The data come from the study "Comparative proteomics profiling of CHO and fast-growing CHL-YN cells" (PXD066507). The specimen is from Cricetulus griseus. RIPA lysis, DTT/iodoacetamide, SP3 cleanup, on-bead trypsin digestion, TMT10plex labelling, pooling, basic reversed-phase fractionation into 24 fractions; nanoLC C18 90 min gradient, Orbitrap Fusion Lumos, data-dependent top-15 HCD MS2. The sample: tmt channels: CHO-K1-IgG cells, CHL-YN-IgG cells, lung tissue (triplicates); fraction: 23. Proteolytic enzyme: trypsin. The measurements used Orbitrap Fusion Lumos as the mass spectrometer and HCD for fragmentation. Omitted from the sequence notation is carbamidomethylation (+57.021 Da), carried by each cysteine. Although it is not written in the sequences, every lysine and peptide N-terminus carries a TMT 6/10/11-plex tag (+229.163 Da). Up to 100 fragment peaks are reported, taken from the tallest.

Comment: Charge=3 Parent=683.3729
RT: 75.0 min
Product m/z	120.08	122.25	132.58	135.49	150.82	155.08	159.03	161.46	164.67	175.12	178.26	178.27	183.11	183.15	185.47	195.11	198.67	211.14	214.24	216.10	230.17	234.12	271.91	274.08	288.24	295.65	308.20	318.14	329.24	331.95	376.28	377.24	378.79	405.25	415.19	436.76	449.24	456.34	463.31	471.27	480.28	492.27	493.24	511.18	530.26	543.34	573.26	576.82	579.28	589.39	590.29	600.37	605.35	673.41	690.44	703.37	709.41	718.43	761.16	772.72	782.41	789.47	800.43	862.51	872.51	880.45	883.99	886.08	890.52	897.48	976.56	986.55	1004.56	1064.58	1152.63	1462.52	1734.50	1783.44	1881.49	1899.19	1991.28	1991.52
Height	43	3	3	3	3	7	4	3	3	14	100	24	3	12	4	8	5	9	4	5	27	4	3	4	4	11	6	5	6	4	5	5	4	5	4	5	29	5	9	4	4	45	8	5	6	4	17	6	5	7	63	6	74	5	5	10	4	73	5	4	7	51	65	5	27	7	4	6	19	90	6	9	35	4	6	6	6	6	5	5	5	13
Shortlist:
  FDLLATNFPPLPGSSSR	0.99
Molecular formula: C91[13C]4H147N22[15N]O27
Precursor error: +1.3 ppm
Share of listed intensity explained: 69%
Cleavages seen: 13 of 16
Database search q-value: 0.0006
Ion assignments: 120.08 imm F; 155.08 internal PG; 175.12 y1; 183.15 internal PL-CO; 195.11 internal PP; 211.14 internal PL; 216.10 internal TN; 230.17 tag ion; 295.65 y6 2+; 308.20 internal PPL; 377.24 b1; 405.25 internal PPLP; 449.24 y9 2+; 492.27 b2; 493.24 y5; 573.26 y6-NH3; 590.29 y6; 605.35 b3; 690.44 a4; 703.37 y7; 718.43 b4; 782.41 y8-H2O; 789.47 b5; 800.43 y8; 872.51 b6-H2O; 880.45 y9-NH3; 890.52 b6; 897.48 y9; 976.56 a7; 986.55 b7-H2O; 1004.56 b7